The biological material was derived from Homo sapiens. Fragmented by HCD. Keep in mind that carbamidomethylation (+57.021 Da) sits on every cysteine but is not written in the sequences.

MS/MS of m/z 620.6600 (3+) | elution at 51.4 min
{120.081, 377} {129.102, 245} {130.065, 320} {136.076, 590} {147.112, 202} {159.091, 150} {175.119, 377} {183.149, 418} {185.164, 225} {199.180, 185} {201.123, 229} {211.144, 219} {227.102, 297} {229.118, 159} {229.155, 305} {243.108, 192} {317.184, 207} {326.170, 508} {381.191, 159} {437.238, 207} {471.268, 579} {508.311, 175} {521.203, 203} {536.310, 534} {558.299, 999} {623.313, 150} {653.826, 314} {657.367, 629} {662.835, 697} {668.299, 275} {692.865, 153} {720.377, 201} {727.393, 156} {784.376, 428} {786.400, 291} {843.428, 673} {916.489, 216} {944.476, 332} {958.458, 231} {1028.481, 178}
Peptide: PLPEVPPWTGEVSPAQR
Probability: 99%
Lower-ranked matches: -
Mods: none
Molecular formula: C85H130N22O25
Protein's organism: Homo sapiens
Order taken from the database: P1-L2, P3-E4, P6-W8, P14-Q16
Peak annotations:
ion	m/z
imm(W)	159.09
y1	175.12
a2	183.15
internal EV-CO	201.12
b2	211.14
internal PE	227.10
internal EV	229.12
internal PEV	326.17
internal PPW	381.19
b4	437.24
y4	471.27
a5	508.31
b5	536.31
y5	558.30
y12-H2O++	653.83
y6	657.37
y12++	662.84
internal PPWTGE	668.30
y7	786.40
y8	843.43
b8	916.49
y9	944.48